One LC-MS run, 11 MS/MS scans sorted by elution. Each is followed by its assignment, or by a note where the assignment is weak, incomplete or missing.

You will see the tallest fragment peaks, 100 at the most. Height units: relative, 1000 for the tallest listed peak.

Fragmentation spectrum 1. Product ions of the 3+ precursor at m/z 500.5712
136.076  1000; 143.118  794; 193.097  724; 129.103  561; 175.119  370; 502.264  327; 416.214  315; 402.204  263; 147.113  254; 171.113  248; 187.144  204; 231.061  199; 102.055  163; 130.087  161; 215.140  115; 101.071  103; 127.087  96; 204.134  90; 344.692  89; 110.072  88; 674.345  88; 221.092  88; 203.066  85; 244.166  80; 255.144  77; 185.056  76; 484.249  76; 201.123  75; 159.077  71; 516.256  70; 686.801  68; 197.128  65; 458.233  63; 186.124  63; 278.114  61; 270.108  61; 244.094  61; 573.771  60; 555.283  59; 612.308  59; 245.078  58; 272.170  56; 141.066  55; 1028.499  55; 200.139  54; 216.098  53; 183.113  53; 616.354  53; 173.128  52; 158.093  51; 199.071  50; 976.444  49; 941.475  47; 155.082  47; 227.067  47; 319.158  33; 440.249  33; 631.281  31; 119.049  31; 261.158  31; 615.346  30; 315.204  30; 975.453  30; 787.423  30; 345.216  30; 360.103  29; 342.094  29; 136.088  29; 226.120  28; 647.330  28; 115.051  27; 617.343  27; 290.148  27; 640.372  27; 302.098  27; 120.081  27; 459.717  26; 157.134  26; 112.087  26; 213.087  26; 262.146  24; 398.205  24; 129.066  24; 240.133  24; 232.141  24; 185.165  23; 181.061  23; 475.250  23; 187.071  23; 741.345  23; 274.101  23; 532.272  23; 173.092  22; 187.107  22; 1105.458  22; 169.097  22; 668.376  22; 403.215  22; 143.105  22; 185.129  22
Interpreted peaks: 147.113 y1 +K, 475.250 y4 +QAE, 612.308 y5 +H, 741.345 y6 +E, 941.475 y8 +SL, 1028.499 y9 +S, 171.113 b2 +AV, 129.103 y1-H2O, 130.087 y1-NH3, 143.118 a2, 101.071 Imm-Q, 102.055 Imm-E, 110.072 Imm-H
Peptide matches:
1. AVDDASSLEHQAEK, 0.99
Mods: none
Formula: C61H98N18O26
Residues whose order the peaks leave open: A1-V2, D3-A5, S7-L8, Q11-E13

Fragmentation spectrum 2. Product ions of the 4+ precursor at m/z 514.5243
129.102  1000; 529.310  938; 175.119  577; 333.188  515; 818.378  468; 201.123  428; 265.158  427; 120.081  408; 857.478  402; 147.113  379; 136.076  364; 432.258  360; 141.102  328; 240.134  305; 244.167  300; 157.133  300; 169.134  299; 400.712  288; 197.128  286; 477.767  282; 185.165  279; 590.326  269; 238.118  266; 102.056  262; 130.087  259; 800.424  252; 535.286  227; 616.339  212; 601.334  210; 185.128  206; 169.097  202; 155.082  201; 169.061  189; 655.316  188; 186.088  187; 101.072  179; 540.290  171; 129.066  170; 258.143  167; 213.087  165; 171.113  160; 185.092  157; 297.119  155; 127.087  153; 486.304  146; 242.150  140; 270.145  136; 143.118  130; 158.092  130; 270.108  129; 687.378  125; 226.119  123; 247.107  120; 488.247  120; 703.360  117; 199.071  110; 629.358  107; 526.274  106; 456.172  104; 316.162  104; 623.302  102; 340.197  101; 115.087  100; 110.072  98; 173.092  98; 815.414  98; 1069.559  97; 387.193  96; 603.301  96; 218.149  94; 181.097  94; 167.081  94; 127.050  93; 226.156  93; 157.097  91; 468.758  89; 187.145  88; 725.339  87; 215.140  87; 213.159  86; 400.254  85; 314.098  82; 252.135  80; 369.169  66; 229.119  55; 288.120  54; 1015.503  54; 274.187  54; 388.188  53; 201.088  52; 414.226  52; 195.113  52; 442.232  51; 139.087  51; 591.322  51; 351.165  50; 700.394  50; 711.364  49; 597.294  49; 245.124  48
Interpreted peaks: 175.119 y1 +R, 333.188 y3 +AS, 432.258 y4 +V, 529.310 y5 +P, 265.158 y5++, 616.339 y6 +S, 687.378 y7 +A, 258.143 b2 +EK, 387.193 b3 +E, 1069.559 b9, 535.286 b9++, 158.092 y1-NH3, 245.124 y2-NH3, 316.162 y3-NH3, 240.134 b2-H2O, 185.092 b3-H2O++, 597.294 b5-H2O, 725.339 b6-H2O, 526.274 b9-H2O++, 711.364 b13-H2O++, 102.056 a1, 252.135 PTA-H2O internal, 270.108 EAS-H2O internal, 270.145 PTA internal, 288.120 EAS internal, 101.072 Imm-Q
Peptide matches:
1. EKEDLQKPTAVEASPVASR, 0.99
Mods: none
Formula: C87H147N25O32
Residues whose order the peaks leave open: E1-K2, D4-T9, A10-E12, A17-S18

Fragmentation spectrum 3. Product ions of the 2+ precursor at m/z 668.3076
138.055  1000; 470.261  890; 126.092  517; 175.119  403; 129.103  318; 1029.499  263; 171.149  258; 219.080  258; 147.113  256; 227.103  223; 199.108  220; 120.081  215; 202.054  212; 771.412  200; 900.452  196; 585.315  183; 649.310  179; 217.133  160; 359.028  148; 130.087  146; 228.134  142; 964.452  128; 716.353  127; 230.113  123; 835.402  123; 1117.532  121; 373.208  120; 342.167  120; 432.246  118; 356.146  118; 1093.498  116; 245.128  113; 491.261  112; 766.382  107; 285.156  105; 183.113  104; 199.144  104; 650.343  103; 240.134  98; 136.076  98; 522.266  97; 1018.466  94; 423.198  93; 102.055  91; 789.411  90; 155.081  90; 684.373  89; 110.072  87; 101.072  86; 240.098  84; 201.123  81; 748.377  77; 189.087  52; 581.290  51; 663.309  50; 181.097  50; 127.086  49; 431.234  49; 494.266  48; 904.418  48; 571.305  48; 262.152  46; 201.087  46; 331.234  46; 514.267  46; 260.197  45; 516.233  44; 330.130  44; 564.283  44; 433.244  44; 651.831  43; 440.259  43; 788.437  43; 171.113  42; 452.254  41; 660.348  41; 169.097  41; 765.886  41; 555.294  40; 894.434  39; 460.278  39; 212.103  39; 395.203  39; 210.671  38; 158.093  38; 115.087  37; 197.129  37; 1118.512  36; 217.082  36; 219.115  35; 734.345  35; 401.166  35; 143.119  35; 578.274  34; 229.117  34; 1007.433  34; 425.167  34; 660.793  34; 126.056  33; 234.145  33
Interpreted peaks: 147.113 y1 +K, 260.197 y2 +I, 331.234 y3 +A, 460.278 y4 +E, 660.348 y6 +AE, 789.411 y7 +E, 395.203 y7++, 904.418 y8 +D, 1018.466 y9 +N, 1117.532 y10 +V, 219.080 b2 +AM(ox), 129.103 y1-H2O, 130.087 y1-NH3, 571.305 y5-H2O, 155.081 b2-CH4SO, 102.055 Imm-E
Peptide matches:
1. AM(ox)VNDEAEEAIK, 0.90
Mods: oxidation on M2
Formula: C54H90N14O23S
Residues whose order the peaks leave open: A1-M2, A7-E8

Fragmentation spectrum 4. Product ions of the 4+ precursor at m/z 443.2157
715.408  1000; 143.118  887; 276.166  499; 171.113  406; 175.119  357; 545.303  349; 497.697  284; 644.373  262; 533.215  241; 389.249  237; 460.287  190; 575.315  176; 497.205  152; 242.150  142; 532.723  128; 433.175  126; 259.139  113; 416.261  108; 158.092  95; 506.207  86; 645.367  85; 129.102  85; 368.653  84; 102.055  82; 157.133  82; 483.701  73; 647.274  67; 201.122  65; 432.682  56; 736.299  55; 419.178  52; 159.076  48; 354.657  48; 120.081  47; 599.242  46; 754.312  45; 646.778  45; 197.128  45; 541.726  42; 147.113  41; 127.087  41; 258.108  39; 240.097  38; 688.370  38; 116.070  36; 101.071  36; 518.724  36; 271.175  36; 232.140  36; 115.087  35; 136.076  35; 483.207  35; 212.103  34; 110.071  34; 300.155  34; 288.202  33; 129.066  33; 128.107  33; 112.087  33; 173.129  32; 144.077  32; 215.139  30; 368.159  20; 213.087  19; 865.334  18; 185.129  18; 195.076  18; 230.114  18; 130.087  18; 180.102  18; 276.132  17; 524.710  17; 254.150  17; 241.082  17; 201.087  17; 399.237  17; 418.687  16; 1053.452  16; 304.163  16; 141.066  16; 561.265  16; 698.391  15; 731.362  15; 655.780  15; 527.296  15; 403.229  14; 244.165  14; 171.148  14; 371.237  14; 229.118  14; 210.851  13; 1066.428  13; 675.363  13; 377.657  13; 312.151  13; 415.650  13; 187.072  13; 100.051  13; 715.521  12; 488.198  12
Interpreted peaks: 175.119 y1 +R, 276.166 y2 +T, 389.249 y3 +I, 460.287 y4 +A, 575.315 y5 +D, 258.108 b2 +QE, 506.207 b8++, 541.726 b9++ +A, 655.780 b11++ +LD, 158.092 y1-NH3, 259.139 y2-NH3, 371.237 y3-H2O, 240.097 b2-H2O, 241.082 b2-NH3, 599.242 b5-NH3, 736.299 b6-NH3, 368.159 b6-H2O++, 368.653 b6-NH3++, 865.334 b7-NH3, 432.682 b7-H2O++, 433.175 b7-NH3++, 497.205 b8-H2O++, 497.697 b8-NH3++, 532.723 b9-H2O++, 533.215 b9-NH3++, 646.778 b11-H2O++, 647.274 b11-NH3++, 101.071 a1, 230.114 a2, 300.155 ALD internal, 102.055 Imm-E, 110.071 Imm-H, 112.087 Imm-R-NH3
Peptide matches:
1. QESDRHEEALDAITR, 0.99
Mods: none
Formula: C71H116N24O29
Residues whose order the peaks leave open: Q1-E2, S3-E8
Probable second peptide in the scan: AVAVEQLR, 2+, precursor 443.26. Ions: 171.113 b2, 242.150 b3, 288.202 y2, 416.261 y3, 545.303 y4, 644.373 y5, 715.408 y6

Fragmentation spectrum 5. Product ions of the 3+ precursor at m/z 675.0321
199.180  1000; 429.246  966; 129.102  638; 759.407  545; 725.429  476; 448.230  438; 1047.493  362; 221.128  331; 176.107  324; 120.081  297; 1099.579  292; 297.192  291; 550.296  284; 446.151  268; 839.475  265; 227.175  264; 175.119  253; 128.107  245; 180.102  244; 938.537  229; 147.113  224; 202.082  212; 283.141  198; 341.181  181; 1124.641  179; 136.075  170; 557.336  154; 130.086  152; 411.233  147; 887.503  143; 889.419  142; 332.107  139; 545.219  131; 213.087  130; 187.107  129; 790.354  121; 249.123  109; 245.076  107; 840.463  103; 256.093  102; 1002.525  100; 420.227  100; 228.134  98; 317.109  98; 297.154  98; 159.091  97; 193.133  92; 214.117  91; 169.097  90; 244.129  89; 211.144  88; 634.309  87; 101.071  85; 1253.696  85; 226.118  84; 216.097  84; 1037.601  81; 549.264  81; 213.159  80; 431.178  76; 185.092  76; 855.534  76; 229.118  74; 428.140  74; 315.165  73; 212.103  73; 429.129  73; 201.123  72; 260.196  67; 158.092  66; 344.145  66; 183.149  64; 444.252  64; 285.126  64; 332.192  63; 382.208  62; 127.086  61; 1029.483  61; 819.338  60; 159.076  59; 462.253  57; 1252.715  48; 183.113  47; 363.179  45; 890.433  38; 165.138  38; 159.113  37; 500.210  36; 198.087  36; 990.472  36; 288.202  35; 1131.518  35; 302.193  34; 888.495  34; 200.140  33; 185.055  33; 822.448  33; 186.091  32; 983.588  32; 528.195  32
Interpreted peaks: 147.113 y1 +K, 332.192 y3 +GQ, 429.246 y4 +P, 557.336 y5 +K, 725.429 y7 +PA, 839.475 y8 +N, 938.537 y9 +V, 1037.601 y10 +V, 1124.641 y11 +S, 227.175 b2 +II, 129.102 y1-H2O, 130.086 y1-NH3, 315.165 y3-NH3, 411.233 y4-H2O, 822.448 y8-NH3, 199.180 a2, 283.141 NPA internal, 297.192 PAK internal, 317.109 NSD internal, 332.107 SDE internal, 344.145 DEV internal, 382.208 VNPA internal, 431.178 SDEV internal, 446.151 NSDE internal, 101.071 Imm-Q
Peptide matches:
1. IINSDEVQSVVNPAKPGQK, 0.99
Mods: none
Formula: C87H147N25O30
Residues whose order the peaks leave open: N3-Q8, P13-A14, G17-Q18

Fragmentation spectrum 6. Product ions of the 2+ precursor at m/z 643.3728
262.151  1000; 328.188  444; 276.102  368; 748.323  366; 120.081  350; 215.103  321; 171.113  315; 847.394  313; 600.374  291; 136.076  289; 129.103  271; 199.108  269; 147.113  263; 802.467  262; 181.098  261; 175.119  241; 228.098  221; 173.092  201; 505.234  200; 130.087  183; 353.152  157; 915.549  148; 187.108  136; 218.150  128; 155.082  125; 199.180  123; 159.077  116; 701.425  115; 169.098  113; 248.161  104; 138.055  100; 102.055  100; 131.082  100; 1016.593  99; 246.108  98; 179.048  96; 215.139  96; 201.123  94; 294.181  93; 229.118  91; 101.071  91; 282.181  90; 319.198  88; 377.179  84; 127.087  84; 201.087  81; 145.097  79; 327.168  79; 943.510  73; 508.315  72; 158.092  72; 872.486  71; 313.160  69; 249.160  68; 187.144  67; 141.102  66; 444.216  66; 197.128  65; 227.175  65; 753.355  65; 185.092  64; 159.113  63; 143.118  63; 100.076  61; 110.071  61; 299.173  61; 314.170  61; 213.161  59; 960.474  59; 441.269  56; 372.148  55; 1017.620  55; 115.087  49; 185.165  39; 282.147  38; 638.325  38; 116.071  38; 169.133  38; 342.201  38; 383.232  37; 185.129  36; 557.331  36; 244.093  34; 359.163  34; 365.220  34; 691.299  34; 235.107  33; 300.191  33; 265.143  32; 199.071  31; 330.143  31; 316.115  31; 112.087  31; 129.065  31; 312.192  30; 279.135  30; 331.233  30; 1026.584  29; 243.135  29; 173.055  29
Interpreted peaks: 147.113 y1 +K, 218.150 y2 +A, 319.198 y3 +T, 600.374 y6 +PAL, 701.425 y7 +T, 802.467 y8 +T, 915.549 y9 +I, 1016.593 y10 +T, 557.331 y11++ +P, 173.092 b2 +AT, 129.103 y1-H2O, 130.087 y1-NH3, 201.123 y2-NH3, 155.082 b2-H2O, 145.097 a2
Peptide matches:
1. ATPTITTPALTAK, 0.99
Mods: none
Formula: C57H100N14O19
Residues whose order the peaks leave open: A1-T2, P8-L10

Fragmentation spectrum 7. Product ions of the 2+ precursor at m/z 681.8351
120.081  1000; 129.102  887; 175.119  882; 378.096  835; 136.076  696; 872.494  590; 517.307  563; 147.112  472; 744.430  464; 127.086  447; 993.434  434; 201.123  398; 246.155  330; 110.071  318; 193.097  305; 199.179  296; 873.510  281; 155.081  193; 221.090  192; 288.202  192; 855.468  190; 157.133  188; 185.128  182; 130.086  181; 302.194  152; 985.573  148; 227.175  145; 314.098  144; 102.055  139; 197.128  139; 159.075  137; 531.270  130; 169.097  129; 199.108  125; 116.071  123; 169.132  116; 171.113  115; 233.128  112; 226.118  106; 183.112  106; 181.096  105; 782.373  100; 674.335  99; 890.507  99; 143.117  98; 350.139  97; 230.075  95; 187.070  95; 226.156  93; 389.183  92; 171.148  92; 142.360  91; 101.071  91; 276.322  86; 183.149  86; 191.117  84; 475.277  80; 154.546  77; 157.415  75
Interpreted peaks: 175.119 y1 +R, 246.155 y2 +A, 517.307 y5 +GTI, 744.430 y7 +NL, 872.494 y8 +Q, 985.573 y9 +I, 378.096 b3 +DDM(ox), 855.468 y8-NH3, 314.098 b3-CH4SO, 389.183 M(ox)IQ internal, 101.071 Imm-Q
Peptide matches:
1. DDM(ox)IQNLGTIAR, 0.99
Mods: oxidation on M3
Formula: C55H95N17O21S
Residues whose order the peaks leave open: D1-M3, N6-L7, G8-I10

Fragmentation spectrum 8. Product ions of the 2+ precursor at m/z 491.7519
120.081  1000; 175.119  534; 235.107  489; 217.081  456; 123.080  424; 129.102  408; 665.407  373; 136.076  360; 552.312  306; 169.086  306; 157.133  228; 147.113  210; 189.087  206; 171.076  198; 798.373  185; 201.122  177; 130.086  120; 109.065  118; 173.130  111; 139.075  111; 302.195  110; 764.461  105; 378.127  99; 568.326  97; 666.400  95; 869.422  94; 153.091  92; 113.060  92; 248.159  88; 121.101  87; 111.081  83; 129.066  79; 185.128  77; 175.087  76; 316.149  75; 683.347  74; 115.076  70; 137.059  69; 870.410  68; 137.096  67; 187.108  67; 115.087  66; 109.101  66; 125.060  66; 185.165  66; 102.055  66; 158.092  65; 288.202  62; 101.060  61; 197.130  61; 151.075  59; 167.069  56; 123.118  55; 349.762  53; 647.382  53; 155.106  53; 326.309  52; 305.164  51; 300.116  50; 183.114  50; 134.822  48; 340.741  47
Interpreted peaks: 175.119 y1 +R, 568.326 y4 +FVF, 683.347 y5 +D, 798.373 y6 +D, 869.422 y7 +A, 185.128 b2 +LA, 158.092 y1-NH3, 305.164 y2-NH3, 157.133 a2, 378.127 DDF internal, 120.081 Imm-F
Peptide matches:
1. LADDFVFR, 0.99
Mods: none
Formula: C46H67N11O13
Residues whose order the peaks leave open: F5-F7

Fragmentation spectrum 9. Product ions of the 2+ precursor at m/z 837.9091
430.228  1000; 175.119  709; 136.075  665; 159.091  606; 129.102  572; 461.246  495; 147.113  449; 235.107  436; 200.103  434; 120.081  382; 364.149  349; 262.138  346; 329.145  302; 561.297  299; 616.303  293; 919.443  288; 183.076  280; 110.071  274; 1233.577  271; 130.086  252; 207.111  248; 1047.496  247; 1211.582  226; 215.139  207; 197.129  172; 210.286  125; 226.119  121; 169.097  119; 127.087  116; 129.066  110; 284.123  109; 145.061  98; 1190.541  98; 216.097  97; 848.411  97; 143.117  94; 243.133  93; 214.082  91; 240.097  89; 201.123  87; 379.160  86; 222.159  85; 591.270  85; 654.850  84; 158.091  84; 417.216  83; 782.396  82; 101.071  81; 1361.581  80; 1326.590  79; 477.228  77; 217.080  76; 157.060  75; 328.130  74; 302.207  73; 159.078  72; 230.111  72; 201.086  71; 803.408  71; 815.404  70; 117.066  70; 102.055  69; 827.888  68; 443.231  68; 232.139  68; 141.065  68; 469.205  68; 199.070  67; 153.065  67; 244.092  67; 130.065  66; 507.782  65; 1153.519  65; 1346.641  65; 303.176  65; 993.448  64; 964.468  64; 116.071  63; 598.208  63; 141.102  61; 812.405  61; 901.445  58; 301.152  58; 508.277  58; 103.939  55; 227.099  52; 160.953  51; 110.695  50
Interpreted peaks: 175.119 y1 +R, 232.139 y2 +G, 561.297 y5 +SLE, 848.411 y8 +TAD, 919.443 y9 +A, 1047.496 y10 +Q, 1233.577 y11 +W, 200.103 b2 +AQ, 329.145 b3 +E, 158.091 y1-NH3, 901.445 y9-H2O, 183.076 b2-NH3, 301.152 a3, 101.071 Imm-Q, 102.055 Imm-E, 159.091 Imm-W
Peptide matches:
1. AQELWQATADSLEGR, 0.99
Mods: none
Formula: C71H111N21O26
Residues whose order the peaks leave open: A1-Q2, T8-D10, S11-E13

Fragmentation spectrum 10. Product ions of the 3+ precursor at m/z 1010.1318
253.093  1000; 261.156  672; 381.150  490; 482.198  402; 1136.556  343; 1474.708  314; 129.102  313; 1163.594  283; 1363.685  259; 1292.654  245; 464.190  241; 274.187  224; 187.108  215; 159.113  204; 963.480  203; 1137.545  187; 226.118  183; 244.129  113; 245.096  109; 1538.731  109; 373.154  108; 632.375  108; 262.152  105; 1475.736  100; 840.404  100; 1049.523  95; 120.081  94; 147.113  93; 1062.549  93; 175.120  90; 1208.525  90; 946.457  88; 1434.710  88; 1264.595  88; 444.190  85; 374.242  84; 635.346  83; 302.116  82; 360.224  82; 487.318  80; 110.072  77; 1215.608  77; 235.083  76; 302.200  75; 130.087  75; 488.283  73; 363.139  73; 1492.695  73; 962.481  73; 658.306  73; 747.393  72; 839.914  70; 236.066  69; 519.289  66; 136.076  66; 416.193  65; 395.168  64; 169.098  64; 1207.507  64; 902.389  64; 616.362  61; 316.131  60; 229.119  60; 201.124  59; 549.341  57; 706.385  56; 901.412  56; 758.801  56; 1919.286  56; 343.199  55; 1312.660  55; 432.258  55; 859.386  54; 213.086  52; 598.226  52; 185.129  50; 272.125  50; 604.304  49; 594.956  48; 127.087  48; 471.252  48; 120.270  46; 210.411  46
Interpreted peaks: 175.120 y1 +R, 262.152 y2 +S, 432.258 y4 +AV, 519.289 y5 +S, 632.375 y6 +L, 747.393 y7 +D, 962.481 y9 +TN, 1049.523 y10 +S, 1136.556 y11 +S, 1264.595 y12 +Q, 464.190 b4, 1474.708 y14-H2O, 120.081 Imm-F
Peptide matches:
1. VC(cam)GFNESPSGEASTIDLQSSTNDLSAVSR, 0.90
Mods: carbamidomethylation on C2
Formula: C123H198N36O51S
Residues whose order the peaks leave open: V1-F4, N5-L17, T21-N22, A26-V27

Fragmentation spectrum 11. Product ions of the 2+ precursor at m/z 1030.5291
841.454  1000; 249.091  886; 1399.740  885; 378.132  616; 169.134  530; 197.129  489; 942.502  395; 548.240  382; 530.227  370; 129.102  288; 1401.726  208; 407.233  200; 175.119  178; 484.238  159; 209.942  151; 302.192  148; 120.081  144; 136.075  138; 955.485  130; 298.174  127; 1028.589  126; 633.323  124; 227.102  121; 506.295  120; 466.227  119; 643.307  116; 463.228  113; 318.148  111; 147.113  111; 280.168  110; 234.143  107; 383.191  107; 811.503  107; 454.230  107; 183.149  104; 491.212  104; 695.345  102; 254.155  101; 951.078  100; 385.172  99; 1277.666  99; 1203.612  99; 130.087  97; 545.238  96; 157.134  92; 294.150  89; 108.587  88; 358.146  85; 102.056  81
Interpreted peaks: 147.113 y1 +K, 841.454 y9, 942.502 y10 +T, 1203.612 y12 +FN, 1399.740 y14 +PV, 249.091 b2 +M(ox)T, 378.132 b3 +E, 491.212 b4 +I, 548.240 b5 +G, 129.102 y1-H2O, 130.087 y1-NH3, 484.238 b5-CH4SO, 530.227 b5-H2O, 643.307 b6-H2O, 169.134 PV-CO internal, 197.129 PV internal, 102.056 Imm-E, 120.081 Imm-F
Peptide matches:
1. M(ox)TEIGIPVFNTPGANANAVK, 0.55
2. M(ox)TELGIPVFNTPGANANAVK, 0.35

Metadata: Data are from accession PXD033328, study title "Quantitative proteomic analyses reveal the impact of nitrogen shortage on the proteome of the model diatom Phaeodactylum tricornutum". The sample was taken from Phaeodactylum tricornutum. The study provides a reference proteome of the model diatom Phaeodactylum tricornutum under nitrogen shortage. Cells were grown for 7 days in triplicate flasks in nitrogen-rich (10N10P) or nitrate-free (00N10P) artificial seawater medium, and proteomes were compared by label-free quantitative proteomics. The sample: strain: Pt1 CCMP2561; material: cells; time: 7 days. Proteolytic enzyme: trypsin. The measurements used Q Exactive HF as the mass spectrometer and HCD for fragmentation.